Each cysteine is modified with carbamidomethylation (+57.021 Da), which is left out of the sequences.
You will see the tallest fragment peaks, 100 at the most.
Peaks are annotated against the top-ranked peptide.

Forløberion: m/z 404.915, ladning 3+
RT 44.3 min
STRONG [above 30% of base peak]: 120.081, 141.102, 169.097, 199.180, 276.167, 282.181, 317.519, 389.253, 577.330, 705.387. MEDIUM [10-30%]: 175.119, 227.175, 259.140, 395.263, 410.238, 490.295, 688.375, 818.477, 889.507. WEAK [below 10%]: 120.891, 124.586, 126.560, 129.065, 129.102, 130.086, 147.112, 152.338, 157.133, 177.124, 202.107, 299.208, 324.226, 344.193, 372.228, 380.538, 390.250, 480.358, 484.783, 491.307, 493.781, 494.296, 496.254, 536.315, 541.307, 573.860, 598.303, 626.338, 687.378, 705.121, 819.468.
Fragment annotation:
y1 +R: 175.119
y2 +T: 276.167
y3 +I: 389.253
y4 +T: 490.295
y5 +S: 577.330
y6 +Q: 705.387
y7 +L: 818.477
y8 +A: 889.507
y9++ +P: 493.781
b2 +LL: 227.175
b3 +P: 324.226
b4 +A: 395.263
y2-NH3: 259.140
y3-NH3: 372.228
y6-H2O: 687.378
y6-H2O++: 344.193
y9-H2O++: 484.783
a2: 199.180
int. PA-CO: 141.102
int. PA: 169.097
int. LPA: 282.181
int. PALQ: 410.238
Peptide matches:
1. LLPALQSTITR (0.99)
Modified residues: none; Matched intensity: 76%; Backbone bonds with an ion: 9 of 10; Neutral mass: 1211.723 Da

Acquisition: Sample source (organism): Homo sapiens. The peptides result from digestion with trypsin. The peptide ions were fragmented by HCD.